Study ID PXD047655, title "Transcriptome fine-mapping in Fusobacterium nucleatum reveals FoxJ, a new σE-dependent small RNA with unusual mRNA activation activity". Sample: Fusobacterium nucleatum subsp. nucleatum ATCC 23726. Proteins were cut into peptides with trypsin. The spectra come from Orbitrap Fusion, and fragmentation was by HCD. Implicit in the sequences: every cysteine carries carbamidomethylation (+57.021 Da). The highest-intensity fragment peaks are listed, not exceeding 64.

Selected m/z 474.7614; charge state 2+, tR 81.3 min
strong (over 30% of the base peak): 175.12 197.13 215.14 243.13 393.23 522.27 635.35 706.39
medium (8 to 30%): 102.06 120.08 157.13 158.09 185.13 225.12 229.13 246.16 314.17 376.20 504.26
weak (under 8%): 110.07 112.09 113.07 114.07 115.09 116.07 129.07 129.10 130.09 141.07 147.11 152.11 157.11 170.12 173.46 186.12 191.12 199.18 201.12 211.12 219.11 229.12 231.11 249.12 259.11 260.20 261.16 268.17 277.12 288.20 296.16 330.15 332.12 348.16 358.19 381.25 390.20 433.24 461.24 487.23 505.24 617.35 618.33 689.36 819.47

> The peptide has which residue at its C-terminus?
Arginine, symbol R.

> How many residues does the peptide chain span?
Length: 8 residues.

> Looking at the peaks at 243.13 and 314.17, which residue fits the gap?
Difference 71.04, in line with alanine (A) (residue mass 71.04).

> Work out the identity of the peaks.
mz,ion
175.12,y1
246.16,y2
393.23,y3
522.27,y4
635.35,y5
706.39,y6
819.47,y7
243.13,b2
314.17,b3
157.11,y1-18
158.09,y1-17
229.13,y2-17
376.20,y3-17
504.26,y4-18
505.24,y4-17
617.35,y5-18
618.33,y5-17
689.36,y6-17
225.12,b2-18
296.16,b3-18
102.06,a1
215.14,a2
157.13,LA-28 internal
185.13,LA internal
191.12,FA-28 internal
219.11,FA internal
249.12,EF-28 internal
259.11,EF-18 internal
277.12,EF internal
330.15,EFA-18 internal
348.16,EFA internal
390.20,LEF internal
461.24,ALEF internal
112.09,Imm-R-17
120.08,Imm-F

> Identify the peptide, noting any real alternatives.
{"ELALEFAR": 0.99}

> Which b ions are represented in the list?
b2 and b3.

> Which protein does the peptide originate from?
Fructose-1,6-bisphosphatase (glpX, D5RCD7), residues 4 to 11.

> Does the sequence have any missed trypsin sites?
No missed cleavages.